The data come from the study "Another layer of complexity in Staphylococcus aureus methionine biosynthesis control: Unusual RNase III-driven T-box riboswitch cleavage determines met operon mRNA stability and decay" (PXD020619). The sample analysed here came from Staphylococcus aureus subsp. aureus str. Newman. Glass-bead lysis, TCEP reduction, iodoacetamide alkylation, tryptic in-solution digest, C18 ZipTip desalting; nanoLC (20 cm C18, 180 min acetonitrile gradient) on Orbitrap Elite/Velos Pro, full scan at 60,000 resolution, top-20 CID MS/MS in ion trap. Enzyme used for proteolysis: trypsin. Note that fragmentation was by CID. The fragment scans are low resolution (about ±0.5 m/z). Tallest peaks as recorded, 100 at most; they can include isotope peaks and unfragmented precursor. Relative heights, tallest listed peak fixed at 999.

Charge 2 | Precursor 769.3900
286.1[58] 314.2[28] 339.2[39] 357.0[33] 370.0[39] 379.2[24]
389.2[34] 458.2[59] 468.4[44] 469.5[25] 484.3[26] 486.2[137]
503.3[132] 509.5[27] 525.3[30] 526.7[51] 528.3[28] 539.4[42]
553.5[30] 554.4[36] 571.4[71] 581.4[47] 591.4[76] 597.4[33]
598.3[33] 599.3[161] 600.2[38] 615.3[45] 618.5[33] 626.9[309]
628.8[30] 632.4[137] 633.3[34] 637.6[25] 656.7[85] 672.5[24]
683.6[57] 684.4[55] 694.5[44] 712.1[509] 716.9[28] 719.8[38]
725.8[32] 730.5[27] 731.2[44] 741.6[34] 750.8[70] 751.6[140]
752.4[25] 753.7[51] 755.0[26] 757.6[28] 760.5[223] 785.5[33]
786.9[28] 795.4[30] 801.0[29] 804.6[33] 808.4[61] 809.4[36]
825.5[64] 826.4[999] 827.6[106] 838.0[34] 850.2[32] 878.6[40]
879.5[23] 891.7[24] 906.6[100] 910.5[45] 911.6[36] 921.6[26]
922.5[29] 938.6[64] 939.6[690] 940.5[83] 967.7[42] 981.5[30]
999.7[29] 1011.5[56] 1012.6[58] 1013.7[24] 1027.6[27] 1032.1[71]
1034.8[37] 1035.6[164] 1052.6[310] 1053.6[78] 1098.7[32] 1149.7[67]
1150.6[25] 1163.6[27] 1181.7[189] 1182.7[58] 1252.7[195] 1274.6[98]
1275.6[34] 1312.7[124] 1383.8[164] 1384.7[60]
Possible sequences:
  DGIAEILGHENYAK(+8) [near certain]
PTMs: a heavy SILAC label on K14
Calculated mass: 1536.7664 Da
Bonds covered: 11 of 13
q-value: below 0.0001
Taxon: Staphylococcus aureus
Precursor neutral mass: 1536.765 Da
Order not fixed by the main ion series: G2-I3, G8-H9
Matched peaks:
286.1 → b3
339.2 → b4-H2O
389.2 → y3
458.2 → a5
486.2 → b5
503.3 → y4
571.4 → a6
581.4 → b6-H2O
599.3 → b6
600.2 → b6 13C
615.3 → y5-NH3
626.9 → y11++
632.4 → y5
633.3 → y5 13C
694.5 → b7-H2O
712.1 → y13++
760.5 → prec-H2O++
808.4 → y7-H2O
826.4 → y7
827.6 → y7 13C
878.6 → a9
906.6 → b9
922.5 → y8-NH3
939.6 → y8
940.5 → y8 13C
1035.6 → b10 or y9-NH3
1052.6 → y9
1053.6 → y9 13C
1149.7 → b11
1150.6 → b11 13C
1163.6 → y10-H2O
1181.7 → y10
1182.7 → y10 13C
1252.7 → y11
1312.7 → b12
1383.8 → b13
1384.7 → b13 13C